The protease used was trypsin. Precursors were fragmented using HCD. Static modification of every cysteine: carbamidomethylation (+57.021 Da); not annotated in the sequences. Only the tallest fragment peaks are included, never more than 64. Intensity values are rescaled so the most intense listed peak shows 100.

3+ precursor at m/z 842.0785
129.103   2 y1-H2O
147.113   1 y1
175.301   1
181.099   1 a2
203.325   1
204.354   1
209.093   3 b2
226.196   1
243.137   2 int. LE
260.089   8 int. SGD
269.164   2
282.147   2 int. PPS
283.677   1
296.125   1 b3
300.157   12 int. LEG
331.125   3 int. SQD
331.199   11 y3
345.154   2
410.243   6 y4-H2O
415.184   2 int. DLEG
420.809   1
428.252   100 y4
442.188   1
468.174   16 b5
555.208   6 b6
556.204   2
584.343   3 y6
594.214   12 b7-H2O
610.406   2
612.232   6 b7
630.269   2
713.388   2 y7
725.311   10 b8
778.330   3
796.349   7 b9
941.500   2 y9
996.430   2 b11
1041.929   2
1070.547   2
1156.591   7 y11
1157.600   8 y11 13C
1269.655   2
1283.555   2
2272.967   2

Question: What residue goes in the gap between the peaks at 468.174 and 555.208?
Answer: The distance between the peaks is 87.034, which fits the residue mass of serine (S), 87.032.

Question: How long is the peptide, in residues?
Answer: 26 residues long.

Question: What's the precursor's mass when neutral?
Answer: The m/z less the proton mass (1.00728), all multiplied by 3, is 2523.214 Da.

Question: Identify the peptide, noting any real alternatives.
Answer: [-17.0265]-QPSGDSGLAAETSAISQDLEGVPPSK (almost certain)

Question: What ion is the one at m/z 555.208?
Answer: m/z: 555.208 | Ion: b6 | Description: the first 6 residues (QPSGDS), charge 1+

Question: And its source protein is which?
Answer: B-cell CLL/lymphoma 7 protein family member A (BCL7A, Q4VC05), residues 171 to 196.